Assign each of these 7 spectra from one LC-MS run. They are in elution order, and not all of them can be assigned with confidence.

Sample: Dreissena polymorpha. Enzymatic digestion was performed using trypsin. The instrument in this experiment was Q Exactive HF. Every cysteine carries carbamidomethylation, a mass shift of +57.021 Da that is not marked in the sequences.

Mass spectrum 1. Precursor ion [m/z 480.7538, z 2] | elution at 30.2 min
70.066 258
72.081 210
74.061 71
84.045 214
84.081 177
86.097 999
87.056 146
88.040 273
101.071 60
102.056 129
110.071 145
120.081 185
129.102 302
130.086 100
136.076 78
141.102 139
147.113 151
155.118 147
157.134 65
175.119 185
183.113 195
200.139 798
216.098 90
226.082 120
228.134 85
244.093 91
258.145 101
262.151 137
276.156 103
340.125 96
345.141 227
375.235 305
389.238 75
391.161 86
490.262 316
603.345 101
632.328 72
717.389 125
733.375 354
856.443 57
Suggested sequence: NITNEIEK
Reliability: 85%
Alternative assignments: anything else (prob. 15%)
PTMs: none
Mass error: +0.7 ppm
Precursor neutral mass: 959.493 Da
Marked peaks:
imm L/I	86.097
a2	200.139
y6	733.375
y1-H2O	129.102
internal TNE	345.141
imm E-H2O	84.045
imm K-NH3	84.081
y1	147.113
a1	87.056
imm E	102.056
y2	276.156
y2-H2O	258.145
y1-NH3	130.086
b2	228.134
y3	389.238
y5	632.328
imm T	74.061

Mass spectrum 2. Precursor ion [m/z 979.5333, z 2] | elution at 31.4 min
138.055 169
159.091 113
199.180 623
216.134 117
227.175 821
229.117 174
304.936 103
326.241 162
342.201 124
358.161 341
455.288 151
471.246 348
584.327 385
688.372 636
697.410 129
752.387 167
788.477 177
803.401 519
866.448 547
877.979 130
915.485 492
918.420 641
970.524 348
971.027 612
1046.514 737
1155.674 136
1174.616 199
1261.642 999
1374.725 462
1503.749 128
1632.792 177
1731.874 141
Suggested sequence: VELELLCLRSWDRLR
Reliability: 80%
Alternative assignments: anything else (prob. 20%)
Precursor neutral mass: 1957.052 Da
Marked peaks:
y9	1261.642
prec-NH3(2+)	971.027
y10	1374.725
b5	584.327
b4	471.246
b8	970.524
b2	229.117
b6	697.410
b3	342.201
imm W	159.091

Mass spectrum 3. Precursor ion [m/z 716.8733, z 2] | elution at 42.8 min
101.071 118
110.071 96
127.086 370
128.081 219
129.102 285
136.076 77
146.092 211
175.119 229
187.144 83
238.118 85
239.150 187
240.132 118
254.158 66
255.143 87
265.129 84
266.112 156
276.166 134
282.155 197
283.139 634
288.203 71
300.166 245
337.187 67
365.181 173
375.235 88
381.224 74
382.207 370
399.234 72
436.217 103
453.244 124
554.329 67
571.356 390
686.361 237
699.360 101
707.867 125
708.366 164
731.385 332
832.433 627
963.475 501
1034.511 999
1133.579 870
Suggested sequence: no reliable match
Precursor neutral mass: 1431.732 Da

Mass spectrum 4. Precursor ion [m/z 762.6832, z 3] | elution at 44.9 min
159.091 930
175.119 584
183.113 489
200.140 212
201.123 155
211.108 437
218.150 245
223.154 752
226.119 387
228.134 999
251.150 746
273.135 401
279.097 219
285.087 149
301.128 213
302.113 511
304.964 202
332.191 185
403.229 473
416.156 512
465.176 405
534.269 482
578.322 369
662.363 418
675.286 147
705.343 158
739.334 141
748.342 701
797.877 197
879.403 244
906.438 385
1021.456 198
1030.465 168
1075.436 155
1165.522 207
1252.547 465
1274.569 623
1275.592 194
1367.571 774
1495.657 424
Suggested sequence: unknown
Precursor neutral mass: 2285.028 Da

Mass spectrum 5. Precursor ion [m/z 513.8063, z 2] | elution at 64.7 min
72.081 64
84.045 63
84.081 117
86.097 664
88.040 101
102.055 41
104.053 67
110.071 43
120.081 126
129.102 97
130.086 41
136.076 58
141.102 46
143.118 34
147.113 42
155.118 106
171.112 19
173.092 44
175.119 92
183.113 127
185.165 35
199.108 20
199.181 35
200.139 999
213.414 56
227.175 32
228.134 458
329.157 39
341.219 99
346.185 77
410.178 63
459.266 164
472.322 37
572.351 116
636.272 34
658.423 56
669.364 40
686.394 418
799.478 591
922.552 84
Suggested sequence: no confident match
Precursor neutral mass: 1025.598 Da

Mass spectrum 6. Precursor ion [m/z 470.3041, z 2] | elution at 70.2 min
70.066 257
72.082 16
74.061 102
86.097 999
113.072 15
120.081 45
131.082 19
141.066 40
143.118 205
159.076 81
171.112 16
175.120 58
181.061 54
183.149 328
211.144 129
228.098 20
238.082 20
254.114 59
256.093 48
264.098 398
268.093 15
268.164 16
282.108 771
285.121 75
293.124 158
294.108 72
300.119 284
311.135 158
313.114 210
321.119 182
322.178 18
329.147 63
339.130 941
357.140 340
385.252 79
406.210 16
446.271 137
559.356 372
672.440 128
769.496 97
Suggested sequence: GLPILGTLR
Reliability: 80%
Alternative assignments: anything else (prob. 20%)
Precursor neutral mass: 938.594 Da
Marked peaks:
imm L/I	86.097
y5	559.356
imm P	70.066
a2	143.118
y4	446.271
y6	672.440
imm T	74.061
y7	769.496
y7(2+)	385.252
y1	175.120
b2	171.112
b3	268.164

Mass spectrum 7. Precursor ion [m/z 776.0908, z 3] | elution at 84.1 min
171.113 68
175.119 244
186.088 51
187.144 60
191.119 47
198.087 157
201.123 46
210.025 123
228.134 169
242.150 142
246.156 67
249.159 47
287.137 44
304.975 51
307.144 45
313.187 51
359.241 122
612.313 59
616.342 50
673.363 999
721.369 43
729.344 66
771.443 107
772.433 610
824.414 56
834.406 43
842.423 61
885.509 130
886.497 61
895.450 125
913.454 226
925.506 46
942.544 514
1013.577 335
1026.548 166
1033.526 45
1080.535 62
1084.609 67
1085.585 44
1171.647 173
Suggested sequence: none found
Precursor neutral mass: 2325.251 Da